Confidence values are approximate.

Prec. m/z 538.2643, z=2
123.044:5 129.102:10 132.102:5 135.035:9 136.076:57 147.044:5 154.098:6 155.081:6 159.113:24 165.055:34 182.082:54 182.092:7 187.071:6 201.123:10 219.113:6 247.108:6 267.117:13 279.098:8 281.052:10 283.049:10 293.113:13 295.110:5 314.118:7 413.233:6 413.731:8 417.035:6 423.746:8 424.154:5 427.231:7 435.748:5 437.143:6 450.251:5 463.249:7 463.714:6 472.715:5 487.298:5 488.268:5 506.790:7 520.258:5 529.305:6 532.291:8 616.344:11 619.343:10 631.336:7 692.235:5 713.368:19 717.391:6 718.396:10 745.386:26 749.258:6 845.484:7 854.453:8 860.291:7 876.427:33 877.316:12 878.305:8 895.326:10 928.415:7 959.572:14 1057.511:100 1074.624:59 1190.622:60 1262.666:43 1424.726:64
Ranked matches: {"QAMEERAQL": 0.90}
Mods: none; Elemental formula: C43H74N14O16S; Calculated monoisotopic mass: 1074.5128 Da; Explained intensity: 11%; Bond coverage: 5 of 8; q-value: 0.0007; Species: Homo sapiens; Order not shown by the fragments: Q1-A2, R6-Q8
What each peak is: 132.102 -> y1, 182.092 -> b2-H2O, 314.118 -> b3-NH3, 463.714 -> b8-H2O++, 472.715 -> b8++, 487.298 -> y4, 616.344 -> y5, 745.386 -> y6, 876.427 -> y7

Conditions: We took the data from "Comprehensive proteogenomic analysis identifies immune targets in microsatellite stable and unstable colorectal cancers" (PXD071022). The sample originates from Homo sapiens. Sample conditions: material: primary tumor tissue (colon); clinical group: colorectal adenocarcinoma; extract: HLA class I peptides (W6/32 immunoprecipitation). Sample preparation did not include digestion with a protease. The instrument in this experiment was Orbitrap Ascend.